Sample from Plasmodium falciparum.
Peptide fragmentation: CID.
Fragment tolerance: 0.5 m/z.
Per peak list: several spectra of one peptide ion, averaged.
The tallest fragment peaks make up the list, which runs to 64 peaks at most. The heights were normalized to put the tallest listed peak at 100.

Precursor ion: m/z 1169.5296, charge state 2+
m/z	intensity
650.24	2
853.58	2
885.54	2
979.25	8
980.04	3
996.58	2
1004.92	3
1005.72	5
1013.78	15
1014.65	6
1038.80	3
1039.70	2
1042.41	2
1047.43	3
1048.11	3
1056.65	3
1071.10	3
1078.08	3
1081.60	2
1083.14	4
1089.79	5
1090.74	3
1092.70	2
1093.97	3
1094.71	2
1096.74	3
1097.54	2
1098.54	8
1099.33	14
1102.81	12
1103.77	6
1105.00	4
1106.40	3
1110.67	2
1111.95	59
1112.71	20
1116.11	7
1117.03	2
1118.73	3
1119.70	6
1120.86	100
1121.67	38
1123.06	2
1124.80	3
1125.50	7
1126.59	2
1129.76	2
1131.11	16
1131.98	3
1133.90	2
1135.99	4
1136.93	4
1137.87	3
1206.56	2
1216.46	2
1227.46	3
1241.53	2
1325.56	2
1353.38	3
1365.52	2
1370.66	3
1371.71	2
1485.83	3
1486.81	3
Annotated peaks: y8 = 885.54 | y17^2 = 979.25 | y18-98^2 or y9 = 1013.78 | y10-18 = 1110.67 | p-98^2 = 1120.86 | b11-98 = 1227.46 | b11 = 1325.56 | y12 = 1370.66 | y12 13C = 1371.71 | y13 = 1485.83 | y13 13C = 1486.81
Proposed peptide: LTS(+79.97)KDLDDELDKYMGSSNVK
How sure: weak
Runners-up: LT(+79.97)SKDLDDELDKYMGSSNVK, very weak
The site of the modification is ambiguous.